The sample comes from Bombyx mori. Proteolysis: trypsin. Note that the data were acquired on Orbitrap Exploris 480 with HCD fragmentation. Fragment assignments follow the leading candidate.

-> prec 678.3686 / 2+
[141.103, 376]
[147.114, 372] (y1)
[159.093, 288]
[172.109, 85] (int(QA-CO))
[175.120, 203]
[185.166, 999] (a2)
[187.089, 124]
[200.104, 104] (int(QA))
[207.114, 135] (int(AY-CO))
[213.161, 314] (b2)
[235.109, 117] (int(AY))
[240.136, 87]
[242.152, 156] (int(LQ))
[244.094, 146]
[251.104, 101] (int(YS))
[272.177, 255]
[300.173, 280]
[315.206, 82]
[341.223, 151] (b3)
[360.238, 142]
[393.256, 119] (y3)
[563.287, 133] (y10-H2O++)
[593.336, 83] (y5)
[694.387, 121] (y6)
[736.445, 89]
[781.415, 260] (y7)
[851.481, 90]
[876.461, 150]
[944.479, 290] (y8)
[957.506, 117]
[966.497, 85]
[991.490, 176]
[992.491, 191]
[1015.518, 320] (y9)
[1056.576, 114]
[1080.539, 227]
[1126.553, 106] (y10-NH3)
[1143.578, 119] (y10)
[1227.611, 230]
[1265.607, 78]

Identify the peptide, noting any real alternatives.
VLQAYSTAEFVK
ID confidence: 99%
Next best: none
Looks chimeric with: KFNDDFTLTVR/2 at m/z 678.36, with 175.12 -> y1; 736.45 -> y6; 966.50 -> y8; 1080.54 -> y9; 1227.61 -> y10